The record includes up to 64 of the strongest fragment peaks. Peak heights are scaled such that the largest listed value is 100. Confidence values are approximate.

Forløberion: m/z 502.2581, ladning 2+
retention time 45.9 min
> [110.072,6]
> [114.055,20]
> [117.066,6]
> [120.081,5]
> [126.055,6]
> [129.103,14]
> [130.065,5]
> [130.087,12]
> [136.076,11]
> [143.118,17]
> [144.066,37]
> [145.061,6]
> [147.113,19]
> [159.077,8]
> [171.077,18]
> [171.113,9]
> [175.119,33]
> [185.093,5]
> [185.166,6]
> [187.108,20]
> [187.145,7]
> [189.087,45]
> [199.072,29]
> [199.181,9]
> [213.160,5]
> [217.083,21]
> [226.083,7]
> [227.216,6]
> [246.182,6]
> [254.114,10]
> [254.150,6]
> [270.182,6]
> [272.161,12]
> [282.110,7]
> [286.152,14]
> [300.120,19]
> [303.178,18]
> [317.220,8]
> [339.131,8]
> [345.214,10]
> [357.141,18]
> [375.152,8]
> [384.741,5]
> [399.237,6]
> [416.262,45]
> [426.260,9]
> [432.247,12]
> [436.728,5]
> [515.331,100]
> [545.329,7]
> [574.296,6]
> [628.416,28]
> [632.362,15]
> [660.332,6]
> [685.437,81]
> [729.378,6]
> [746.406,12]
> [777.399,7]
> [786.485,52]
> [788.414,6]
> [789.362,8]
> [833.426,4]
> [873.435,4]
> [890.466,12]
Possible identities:
- [Acetyl]-AGSNSIDAVK (prob. 0.99)
Mods: acetylation on the N-terminus | Monoisotopic mass: 1002.4982 Da | Mass error: +3.4 ppm | Backbone bonds with an ion: 9 of 9 | Source protein: Tropomyosin alpha-3 chain isoform X5 (tpm3, A0AC58HXM2) | Position in protein: 2-11 | Neutral mass: 1002.502 Da
Fragment annotation:
114.055,b(1)
147.113,y(1)
171.077,b(2)
632.362,y(6)
129.103,y(1)-H2O
130.087,y(1)-NH3
890.466,y(9)
432.247,y(4)
746.406,y(7)
317.220,y(3)
545.329,y(5)
729.378,y(7)-NH3
246.182,y(2)
436.728,y(9)-H2O 2+
873.435,y(9)-NH3

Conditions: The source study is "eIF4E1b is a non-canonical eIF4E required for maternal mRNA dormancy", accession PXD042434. The biological material was derived from Danio rerio. Protein digestion was performed with trypsin. Fragmentation | HCD.